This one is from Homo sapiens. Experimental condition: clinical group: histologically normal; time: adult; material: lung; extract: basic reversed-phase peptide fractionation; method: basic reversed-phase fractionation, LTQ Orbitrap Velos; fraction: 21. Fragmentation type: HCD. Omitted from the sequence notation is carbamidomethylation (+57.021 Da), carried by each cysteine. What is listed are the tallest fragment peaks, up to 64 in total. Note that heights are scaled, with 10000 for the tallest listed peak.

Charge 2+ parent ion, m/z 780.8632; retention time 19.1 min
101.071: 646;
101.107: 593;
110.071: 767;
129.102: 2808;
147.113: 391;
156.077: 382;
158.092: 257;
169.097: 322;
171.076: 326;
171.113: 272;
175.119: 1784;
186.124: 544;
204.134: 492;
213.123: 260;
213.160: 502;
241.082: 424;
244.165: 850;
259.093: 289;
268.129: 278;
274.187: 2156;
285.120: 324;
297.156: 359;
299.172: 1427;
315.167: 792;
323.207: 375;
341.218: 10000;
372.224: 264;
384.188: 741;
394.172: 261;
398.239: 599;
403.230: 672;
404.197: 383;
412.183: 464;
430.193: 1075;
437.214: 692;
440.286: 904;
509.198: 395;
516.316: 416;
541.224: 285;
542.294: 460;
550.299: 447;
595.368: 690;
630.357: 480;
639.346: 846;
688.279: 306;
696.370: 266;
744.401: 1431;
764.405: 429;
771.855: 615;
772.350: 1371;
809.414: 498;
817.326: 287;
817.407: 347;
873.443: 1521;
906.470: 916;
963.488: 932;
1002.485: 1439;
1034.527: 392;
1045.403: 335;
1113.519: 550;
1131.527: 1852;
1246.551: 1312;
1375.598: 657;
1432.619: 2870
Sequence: KGEDEEENNLEVR [firm, 99%]
Precursor mass error: +3.5 ppm | Explained intensity: 45% | Backbone bonds with an ion: 12 of 12 | Source protein: Dolichyl-diphosphooligosaccharide--protein glycosyltransferase subunit 1 (RPN1, P04843) | Residues: 89-101 | Measured neutral mass: 1559.712 Da | Residues the ladder does not order: none
Ion assignments:
101.071: 646 <none>;
101.107: 593 <a1>;
110.071: 767 <none>;
129.102: 2808 <none>;
147.113: 391 <none>;
156.077: 382 <none>;
158.092: 257 <y1-NH3>;
169.097: 322 <b2-NH3>;
171.076: 326 <none>;
171.113: 272 <none>;
175.119: 1784 <y1>;
186.124: 544 <b2>;
204.134: 492 <none>;
213.123: 260 <none>;
213.160: 502 <none>;
241.082: 424 <internal-EE-H2O>;
244.165: 850 <none>;
259.093: 289 <internal-EE>;
268.129: 278 <none>;
274.187: 2156 <y2>;
285.120: 324 <none>;
297.156: 359 <b3-H2O>;
299.172: 1427 <none>;
315.167: 792 <b3>;
323.207: 375 <none>;
341.218: 10000 <none>;
372.224: 264 <none>;
384.188: 741 <none>;
394.172: 261 <none>;
398.239: 599 <none>;
403.230: 672 <y3>;
404.197: 383 <none>;
412.183: 464 <b4-H2O>;
430.193: 1075 <b4>;
437.214: 692 <none>;
440.286: 904 <none>;
509.198: 395 <none>;
516.316: 416 <y4>;
541.224: 285 <b5-H2O>;
542.294: 460 <none>;
550.299: 447 <none>;
595.368: 690 <none>;
630.357: 480 <y5>;
639.346: 846 <none>;
688.279: 306 <b6>;
696.370: 266 <none>;
744.401: 1431 <y6>;
764.405: 429 <none>;
771.855: 615 <p-H2O 2+>;
772.350: 1371 <p-NH3 2+>;
809.414: 498 <none>;
817.326: 287 <b7>;
817.407: 347 <none>;
873.443: 1521 <y7>;
906.470: 916 <none>;
963.488: 932 <none>;
1002.485: 1439 <y8>;
1034.527: 392 <none>;
1045.403: 335 <b9>;
1113.519: 550 <y9-H2O>;
1131.527: 1852 <y9>;
1246.551: 1312 <y10>;
1375.598: 657 <y11>;
1432.619: 2870 <y12>